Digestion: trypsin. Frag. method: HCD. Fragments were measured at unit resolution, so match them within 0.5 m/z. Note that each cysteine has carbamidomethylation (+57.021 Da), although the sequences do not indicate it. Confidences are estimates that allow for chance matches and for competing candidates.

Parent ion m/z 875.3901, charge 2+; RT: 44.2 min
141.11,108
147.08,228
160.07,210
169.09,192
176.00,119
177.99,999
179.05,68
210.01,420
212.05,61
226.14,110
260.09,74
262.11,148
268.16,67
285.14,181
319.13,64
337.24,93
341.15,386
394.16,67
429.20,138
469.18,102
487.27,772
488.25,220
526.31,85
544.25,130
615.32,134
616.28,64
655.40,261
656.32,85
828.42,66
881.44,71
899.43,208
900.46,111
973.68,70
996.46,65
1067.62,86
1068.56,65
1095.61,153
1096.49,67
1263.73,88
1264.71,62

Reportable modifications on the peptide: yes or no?
Nope.

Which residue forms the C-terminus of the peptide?
Glutamine, written Q.

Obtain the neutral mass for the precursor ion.
Evaluating 2 × (m/z − 1.00728) gives 1748.766 Da.

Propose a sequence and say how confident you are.
FHPDTDDAPVPAPAGDQ
Match confidence: very strong, 99%
Not ruled out: none

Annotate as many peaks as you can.
147.08 (y1+), 262.11 (y2+), 268.16 (b2-NH3+), 285.14 (b2+), 319.13 (y3+), 469.18 (y5-H2O+ or a4+), 487.27 (y5+), 488.25 (y5+ isotope), 655.40 (y7+), 656.32 (y7+ isotope), 828.42 (b7+), 881.44 (b8-H2O+), 899.43 (b8+), 900.46 (b8+ isotope), 996.46 (b9+), 1095.61 (b10+), 1096.49 (b10+ isotope), 1263.73 (b12+), 1264.71 (b12+ isotope)

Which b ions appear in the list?
b2, b7, b8, b9, b10 and b12.

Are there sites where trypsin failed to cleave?
Missed cleavages: none.

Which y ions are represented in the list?
y1, y2, y3, y5 and y7.